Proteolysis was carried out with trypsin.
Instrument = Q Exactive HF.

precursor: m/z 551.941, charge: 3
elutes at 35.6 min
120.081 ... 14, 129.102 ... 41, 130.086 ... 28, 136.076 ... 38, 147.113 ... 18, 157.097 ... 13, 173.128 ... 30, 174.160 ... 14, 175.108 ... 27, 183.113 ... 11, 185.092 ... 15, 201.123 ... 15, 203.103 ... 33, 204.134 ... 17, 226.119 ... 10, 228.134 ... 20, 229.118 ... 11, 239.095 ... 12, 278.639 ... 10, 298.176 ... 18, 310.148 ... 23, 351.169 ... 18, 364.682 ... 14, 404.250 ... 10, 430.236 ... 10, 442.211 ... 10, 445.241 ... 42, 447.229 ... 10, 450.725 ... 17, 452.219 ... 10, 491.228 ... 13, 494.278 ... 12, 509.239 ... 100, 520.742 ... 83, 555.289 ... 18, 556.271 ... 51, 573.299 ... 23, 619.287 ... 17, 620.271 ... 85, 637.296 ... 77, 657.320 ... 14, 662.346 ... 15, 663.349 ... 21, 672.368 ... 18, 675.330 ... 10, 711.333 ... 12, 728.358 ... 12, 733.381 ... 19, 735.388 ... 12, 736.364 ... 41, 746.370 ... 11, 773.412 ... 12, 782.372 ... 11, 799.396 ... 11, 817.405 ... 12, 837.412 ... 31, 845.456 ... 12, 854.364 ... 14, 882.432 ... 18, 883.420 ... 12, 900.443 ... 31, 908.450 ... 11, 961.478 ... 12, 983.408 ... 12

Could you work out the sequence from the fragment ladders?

The uncharged mass of the precursor at m/z 551.941 (3+) is 1652.801 Da.

y-ion ladder, read starting at the C-terminus, from H2O plus a proton (19.018):
y1 147.113: +128.095 = K
y2 204.134: +57.021 = G
y3 351.169: +147.035 = M(+15.99)
y4 452.219: +101.050 = T
y5 509.239: +57.020 = G
y6 637.296: +128.057 = Q
y7 736.364: +99.068 = V
y8 837.412: +101.048 = T
y9 908.450: +71.038 = A
Remainder from the last y ion to MH+: 745.36 = an open gap

Reading the b ions from the N-terminus, with a proton (1.007) as the start:
b2 203.103: +202.096 = a gap (could be A + M, or T + T, in either order)
b? 675.330: +472.227 = an open gap
b? 746.370: +71.040 = A
b? 817.405: +71.035 = A

These steps get as far as <gap 202.096><gap 472.227>AATVQGTM(ox)GK, leaving the gaps open.

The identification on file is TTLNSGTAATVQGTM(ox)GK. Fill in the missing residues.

202.096 = TT (calculated 202.095)
472.227 = LNSGT (calculated 472.228)
The peptide's calculated mass is 1652.804 Da.

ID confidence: 99%
Annotation: 147.113 = y1, 204.134 = y2, 351.169 = y3, 452.219 = y4, 509.239 = y5, 637.296 = y6, 736.364 = y7, 837.412 = y8, 908.450 = y9, 203.103 = b2, 675.330 = b7, 746.370 = b8, 817.405 = b9, 129.102 = y1-H2O, 130.086 = y1-NH3, 445.241 = y5-CH4SO, 491.228 = y5-H2O, 573.299 = y6-CH4SO, 619.287 = y6-H2O, 620.271 = y6-NH3, 310.148 = y6-H2O^2+, 672.368 = y7-CH4SO, 773.412 = y8-CH4SO, 961.478 = y10-H2O, 185.092 = b2-H2O, 298.176 = b3-H2O, 556.271 = b6-H2O, 657.320 = b7-H2O, 728.358 = b8-H2O, 799.396 = b9-H2O, 900.443 = b10-H2O, 175.108 = a2, 173.128 = internal TV-CO, 183.113 = internal TV-H2O, 201.123 = internal TV, 228.134 = internal LN